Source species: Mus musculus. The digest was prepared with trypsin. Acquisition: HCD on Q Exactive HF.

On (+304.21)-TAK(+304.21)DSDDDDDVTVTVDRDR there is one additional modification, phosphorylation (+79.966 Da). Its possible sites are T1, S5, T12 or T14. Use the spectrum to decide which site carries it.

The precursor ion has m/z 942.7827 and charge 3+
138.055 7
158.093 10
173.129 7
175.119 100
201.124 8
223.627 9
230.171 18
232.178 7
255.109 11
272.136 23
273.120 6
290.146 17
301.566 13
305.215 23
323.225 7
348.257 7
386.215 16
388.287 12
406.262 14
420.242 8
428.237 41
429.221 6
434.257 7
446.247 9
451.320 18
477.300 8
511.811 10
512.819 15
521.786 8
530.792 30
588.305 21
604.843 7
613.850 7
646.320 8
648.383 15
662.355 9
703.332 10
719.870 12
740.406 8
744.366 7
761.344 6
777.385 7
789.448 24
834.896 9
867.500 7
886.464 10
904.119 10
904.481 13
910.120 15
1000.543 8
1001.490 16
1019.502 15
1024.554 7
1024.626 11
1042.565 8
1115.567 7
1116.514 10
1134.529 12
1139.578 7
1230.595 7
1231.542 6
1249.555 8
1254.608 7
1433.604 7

Modification site S5, peptide (+304.21)-TAK(+304.21)DS(+79.97)DDDDDVTVTVDRDR. The ions b1 at 406.262, b4^2+ at 512.819 and b4 at 1024.626 fit S5 and not T1. Ion evidence (y9^2+ at 530.792, y10^2+ at 588.305 and y12^2+ at 703.332) fits S5, not T12. y9^2+ at 530.792, y10^2+ at 588.305 and y12^2+ at 703.332 can be explained by S5 but not by T14.

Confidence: 0.99
Fragment ions:
158.093 y1-NH3
173.129 internal-VT-CO
175.119 y1
201.124 internal-VT
223.627 y3^2+
272.136 y2-H2O
273.120 y2-NH3
290.146 y2
305.215 intact tag
406.262 b1
428.237 y3-H2O
429.221 y3-NH3
446.247 y3
477.300 b2
512.819 b4^2+
521.786 y9-H2O^2+
530.792 y9^2+
588.305 y10^2+
604.843 b6-H3PO4^2+
662.355 b7-H3PO4^2+
703.332 y12^2+
719.870 b8-H3PO4^2+
744.366 y6-NH3
777.385 b9-H3PO4^2+
834.896 b10-H3PO4^2+
910.120 precursor-H3PO4^3+
1024.626 b4
1042.565 y9-H2O